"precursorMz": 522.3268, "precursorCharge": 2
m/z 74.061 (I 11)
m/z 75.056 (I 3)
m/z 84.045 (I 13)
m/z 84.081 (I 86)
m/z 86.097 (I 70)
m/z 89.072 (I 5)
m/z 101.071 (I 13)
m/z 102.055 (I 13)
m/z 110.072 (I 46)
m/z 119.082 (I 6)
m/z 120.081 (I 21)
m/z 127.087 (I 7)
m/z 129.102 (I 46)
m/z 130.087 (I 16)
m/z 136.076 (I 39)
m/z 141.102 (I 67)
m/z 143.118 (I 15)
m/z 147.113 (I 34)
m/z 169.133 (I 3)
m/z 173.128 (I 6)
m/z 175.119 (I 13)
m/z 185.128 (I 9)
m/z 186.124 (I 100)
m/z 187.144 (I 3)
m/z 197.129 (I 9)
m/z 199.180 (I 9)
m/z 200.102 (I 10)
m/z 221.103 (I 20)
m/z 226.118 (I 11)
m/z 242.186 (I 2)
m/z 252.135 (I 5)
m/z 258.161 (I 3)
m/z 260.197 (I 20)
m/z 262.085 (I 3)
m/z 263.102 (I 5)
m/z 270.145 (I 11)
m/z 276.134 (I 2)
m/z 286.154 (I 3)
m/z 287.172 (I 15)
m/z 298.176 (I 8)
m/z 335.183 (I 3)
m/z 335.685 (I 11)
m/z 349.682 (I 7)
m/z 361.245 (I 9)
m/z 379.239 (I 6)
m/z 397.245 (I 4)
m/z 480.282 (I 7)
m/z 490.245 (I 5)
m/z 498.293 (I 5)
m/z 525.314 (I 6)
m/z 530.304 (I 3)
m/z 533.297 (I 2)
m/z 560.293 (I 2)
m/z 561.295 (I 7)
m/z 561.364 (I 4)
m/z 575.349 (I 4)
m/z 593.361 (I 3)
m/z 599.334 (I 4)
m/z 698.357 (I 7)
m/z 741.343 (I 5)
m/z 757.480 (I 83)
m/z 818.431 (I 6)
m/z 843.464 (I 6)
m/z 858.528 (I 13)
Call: (cam)-KTPVTVTLK (0.80); alternatively K(cam)TPVTVTLK (0.10)
Taxon: Mus musculus
Marked peaks for the leading candidate: 74.061 T immonium, 84.081 K-NH3 immonium, 86.097 L/I immonium, 129.102 y1-H2O, 130.087 y1-NH3, 147.113 y1, 186.124 b1, 242.186 y2-H2O, 260.197 y2, 270.145 b2-NH3, 287.172 b2, 298.176 internal TPV, 361.245 y3, 397.245 internal PVTV, 498.293 internal PVTVT, 561.364 y5, 757.480 y7, 858.528 y8

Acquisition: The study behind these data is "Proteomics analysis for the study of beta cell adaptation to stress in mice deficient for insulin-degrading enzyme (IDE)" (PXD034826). The sample was sourced from Mus musculus. Sample details: strain: NOD; material: pancreatic islets. The digestion used trypsin. MS instrument: timsTOF. The peak lists were processed by MaxQuant, which moves fragments of known charge to their 1+ m/z.